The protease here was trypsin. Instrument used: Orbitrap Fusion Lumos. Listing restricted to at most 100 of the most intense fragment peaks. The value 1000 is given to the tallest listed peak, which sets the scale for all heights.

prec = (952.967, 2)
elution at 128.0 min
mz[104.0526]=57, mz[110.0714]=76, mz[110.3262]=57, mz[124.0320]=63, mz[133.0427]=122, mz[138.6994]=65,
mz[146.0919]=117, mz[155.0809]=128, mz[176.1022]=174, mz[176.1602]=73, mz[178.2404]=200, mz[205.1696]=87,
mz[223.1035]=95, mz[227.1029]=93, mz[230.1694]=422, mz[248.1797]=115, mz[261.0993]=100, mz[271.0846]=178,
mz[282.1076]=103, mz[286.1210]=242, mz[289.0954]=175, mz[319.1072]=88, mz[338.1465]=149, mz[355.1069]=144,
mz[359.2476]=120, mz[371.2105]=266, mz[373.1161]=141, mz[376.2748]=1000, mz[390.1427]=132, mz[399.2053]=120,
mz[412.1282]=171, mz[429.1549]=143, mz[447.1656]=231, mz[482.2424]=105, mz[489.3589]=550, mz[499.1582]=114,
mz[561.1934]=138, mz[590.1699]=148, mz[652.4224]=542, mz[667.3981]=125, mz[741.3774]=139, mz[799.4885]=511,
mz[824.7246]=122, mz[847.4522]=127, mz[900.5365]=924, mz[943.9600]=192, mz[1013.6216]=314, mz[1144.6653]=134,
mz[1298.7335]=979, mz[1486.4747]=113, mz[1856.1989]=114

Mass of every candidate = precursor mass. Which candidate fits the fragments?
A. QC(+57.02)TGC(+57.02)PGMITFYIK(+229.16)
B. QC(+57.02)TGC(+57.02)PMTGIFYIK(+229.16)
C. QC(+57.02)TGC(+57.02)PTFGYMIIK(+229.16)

Option: A; peptide: QC(+57.02)TGC(+57.02)PGMITFYIK(+229.16). b and y ions that find a matching peak: 11 for A, 8 for B and 6 for C.

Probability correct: 99%
Peak annotations:
ion	m/z
y1	376.2748
y2	489.3589
y3	652.4224
y4	799.4885
y5	900.5365
y6	1013.6216
y7	1144.6653
y9	1298.7335
b2	289.0954
b3	390.1427
b4	447.1656
y1-NH3	359.2476
b2-H2O	271.0846
b3-NH3	373.1161
b4-H2O	429.1549
b5-NH3	590.1699
a2	261.0993
parent-H2O++	943.9600
internal PG	155.0809
internal PGM	286.1210
internal C(+57.02)TG	319.1072
internal PGMI	399.2053
imm. M	104.0526
imm. C(cam)	133.0427
cleaved tag	230.1694